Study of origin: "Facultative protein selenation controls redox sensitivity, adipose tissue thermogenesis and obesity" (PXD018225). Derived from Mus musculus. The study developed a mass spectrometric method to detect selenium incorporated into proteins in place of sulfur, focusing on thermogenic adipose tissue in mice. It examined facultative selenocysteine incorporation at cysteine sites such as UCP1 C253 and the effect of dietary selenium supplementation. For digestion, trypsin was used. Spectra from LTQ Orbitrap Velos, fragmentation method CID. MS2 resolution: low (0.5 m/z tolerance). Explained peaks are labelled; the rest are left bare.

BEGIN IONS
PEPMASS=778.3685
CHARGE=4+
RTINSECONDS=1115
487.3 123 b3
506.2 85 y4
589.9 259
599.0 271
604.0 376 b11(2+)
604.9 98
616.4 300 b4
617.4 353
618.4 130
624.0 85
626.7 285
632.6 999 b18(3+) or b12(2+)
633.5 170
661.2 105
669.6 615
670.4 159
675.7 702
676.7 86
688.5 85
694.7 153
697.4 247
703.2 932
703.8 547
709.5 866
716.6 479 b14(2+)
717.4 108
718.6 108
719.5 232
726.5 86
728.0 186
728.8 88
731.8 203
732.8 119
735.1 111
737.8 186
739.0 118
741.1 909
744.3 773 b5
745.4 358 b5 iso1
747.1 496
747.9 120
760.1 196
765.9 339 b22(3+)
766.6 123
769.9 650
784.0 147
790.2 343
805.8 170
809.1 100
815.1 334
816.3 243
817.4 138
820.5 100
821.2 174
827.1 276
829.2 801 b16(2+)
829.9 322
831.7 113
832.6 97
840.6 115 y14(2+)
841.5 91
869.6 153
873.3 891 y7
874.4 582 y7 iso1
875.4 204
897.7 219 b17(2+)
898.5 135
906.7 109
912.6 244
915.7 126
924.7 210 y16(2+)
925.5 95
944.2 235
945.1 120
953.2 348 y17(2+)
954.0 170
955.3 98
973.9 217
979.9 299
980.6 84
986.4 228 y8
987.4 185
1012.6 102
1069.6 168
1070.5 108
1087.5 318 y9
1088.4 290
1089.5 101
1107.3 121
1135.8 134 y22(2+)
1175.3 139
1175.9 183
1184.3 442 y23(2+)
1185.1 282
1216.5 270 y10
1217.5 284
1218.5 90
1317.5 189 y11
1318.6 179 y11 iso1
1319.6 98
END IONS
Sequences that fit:
* [TMT6plex]-GEAEQPGGGGHGPAPQHTETLGFYESDR - 0.99
Calculated monoisotopic mass: 3109.4329 Da
Precursor error: +3.9 ppm
Matched intensity: 34%
Backbone bonds with an ion: 15 of 27
Taxon: Mus musculus